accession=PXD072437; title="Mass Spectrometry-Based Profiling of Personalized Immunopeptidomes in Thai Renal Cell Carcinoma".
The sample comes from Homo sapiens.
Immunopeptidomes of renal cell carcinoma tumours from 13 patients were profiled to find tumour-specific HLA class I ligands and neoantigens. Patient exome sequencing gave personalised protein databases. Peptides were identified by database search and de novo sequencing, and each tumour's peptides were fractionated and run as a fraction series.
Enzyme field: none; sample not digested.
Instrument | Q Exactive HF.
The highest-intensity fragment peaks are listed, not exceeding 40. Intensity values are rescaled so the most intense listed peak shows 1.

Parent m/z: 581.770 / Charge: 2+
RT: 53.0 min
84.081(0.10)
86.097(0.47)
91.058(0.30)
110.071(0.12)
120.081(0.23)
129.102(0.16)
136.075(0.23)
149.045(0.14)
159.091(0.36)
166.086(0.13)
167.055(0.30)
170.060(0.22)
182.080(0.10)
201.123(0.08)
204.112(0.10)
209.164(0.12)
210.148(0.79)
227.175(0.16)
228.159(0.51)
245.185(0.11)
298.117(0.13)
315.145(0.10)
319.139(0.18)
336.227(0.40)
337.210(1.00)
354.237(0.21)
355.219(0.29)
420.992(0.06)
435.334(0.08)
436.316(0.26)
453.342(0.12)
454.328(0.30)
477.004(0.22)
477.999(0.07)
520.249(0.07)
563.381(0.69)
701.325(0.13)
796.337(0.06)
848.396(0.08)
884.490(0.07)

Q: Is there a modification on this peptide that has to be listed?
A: No, none to report.

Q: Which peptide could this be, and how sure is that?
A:
- WQFPDGIHY: 0.98

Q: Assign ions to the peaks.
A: L/I immonium (86.097), H immonium (110.071), F immonium (120.081), Y immonium (136.075), W immonium (159.091), y1+ (182.080), b2-NH3+ (298.117), b2+ (315.145), y2+ (319.139), PDGIH internal (520.249), y6+ (701.325), y7+ (848.396)